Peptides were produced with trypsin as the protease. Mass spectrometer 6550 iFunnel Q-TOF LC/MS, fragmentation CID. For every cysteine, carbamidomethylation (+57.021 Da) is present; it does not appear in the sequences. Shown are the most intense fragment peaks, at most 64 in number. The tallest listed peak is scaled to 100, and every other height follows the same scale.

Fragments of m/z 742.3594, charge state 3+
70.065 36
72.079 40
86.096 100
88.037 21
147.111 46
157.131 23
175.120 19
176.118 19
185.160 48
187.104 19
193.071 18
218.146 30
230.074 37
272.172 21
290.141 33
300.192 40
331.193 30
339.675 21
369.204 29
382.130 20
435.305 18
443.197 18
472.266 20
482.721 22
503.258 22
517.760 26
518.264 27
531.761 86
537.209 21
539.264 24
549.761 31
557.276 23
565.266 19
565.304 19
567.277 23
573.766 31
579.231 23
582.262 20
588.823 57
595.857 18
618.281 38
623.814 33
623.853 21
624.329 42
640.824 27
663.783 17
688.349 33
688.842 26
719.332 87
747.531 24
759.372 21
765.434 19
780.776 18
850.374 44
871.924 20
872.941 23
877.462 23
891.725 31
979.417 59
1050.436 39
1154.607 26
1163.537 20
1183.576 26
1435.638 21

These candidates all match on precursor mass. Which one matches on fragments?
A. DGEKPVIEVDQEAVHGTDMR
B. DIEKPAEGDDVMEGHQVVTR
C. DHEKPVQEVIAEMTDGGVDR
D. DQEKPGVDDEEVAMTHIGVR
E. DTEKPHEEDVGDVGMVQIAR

It is C, DHEKPVQEVIAEMTDGGVDR. The matched b and y ions number 1 for A, 1 for B, 14 for C, 1 for D and 2 for E.

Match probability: 0.99
Interpreted peaks:
| m/z | ion |
|---|---|
| 70.065 | immonium P |
| 72.079 | immonium V |
| 86.096 | immonium L/I |
| 175.120 | y1 |
| 290.141 | y2 |
| 382.130 | b3 |
| 503.258 | y5 |
| 531.761 | b9++ |
| 573.766 | y11-NH3++ |
| 582.262 | y11++ |
| 618.281 | y6 |
| 623.814 | b11++ |
| 688.349 | b12++ |
| 719.332 | y7 |
| 850.374 | y8 |
| 979.417 | y9 |
| 1050.436 | y10 |
| 1163.537 | y11 |